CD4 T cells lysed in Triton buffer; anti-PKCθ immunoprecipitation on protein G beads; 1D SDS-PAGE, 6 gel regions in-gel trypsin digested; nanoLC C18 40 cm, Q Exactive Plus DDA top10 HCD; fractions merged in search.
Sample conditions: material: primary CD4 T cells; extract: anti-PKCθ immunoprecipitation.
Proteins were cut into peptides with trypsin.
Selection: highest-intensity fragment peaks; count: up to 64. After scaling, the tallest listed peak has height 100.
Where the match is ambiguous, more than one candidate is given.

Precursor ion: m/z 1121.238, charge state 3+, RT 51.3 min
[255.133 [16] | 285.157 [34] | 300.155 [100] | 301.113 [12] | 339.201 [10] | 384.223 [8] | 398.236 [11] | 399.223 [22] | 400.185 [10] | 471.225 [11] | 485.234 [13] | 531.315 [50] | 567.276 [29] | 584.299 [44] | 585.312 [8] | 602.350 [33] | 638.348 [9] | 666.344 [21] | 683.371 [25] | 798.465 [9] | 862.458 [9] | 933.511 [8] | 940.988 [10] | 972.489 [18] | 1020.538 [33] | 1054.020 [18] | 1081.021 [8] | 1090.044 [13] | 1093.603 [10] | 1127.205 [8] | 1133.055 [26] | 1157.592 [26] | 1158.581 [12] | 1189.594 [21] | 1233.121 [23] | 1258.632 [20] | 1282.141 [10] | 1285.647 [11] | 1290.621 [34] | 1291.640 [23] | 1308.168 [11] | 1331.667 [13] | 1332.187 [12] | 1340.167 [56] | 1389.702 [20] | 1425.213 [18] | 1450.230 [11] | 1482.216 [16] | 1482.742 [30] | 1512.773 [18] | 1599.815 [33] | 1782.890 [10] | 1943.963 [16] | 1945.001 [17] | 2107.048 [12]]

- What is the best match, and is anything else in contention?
  DALVNAVVDSLSAYGSTVSNLQHSALM(+15.99)APSSLK
Reliability: confident, 99%

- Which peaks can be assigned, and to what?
  VNA internal 285.157, b3 300.155, VNAV internal 384.223, ALVN internal 398.236, b4 399.223, y5 531.315, b6-NH3 567.276, b6 584.299, y6-NH3 585.312, y6 602.350, b7-NH3 666.344, b7 683.371, y8-CH4SO 798.465, y8 862.458, y9 933.511, y19++ 972.489, y10 1020.538, y20++ 1054.020, y21-NH3++ 1081.021, y22++ 1133.055, y11 1157.592, y23++ 1189.594, y24++ 1233.121, y25-CH4SO++ 1258.632, y25-NH3++ 1282.141, y12 1285.647, y25++ 1290.621, y26-CH4SO++ 1308.168, y26-NH3++ 1331.667, y26++ 1340.167, y27++ 1389.702, y28++ 1425.213, y29-CH4SO++ 1450.230, y29++ 1482.216, y14 1512.773, y15 1599.815, y17-NH3 1782.890, y19 1943.963, y20 2107.048

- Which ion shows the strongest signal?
  m/z 300.155 = b3; the first 3 residues (DAL), charge 1+.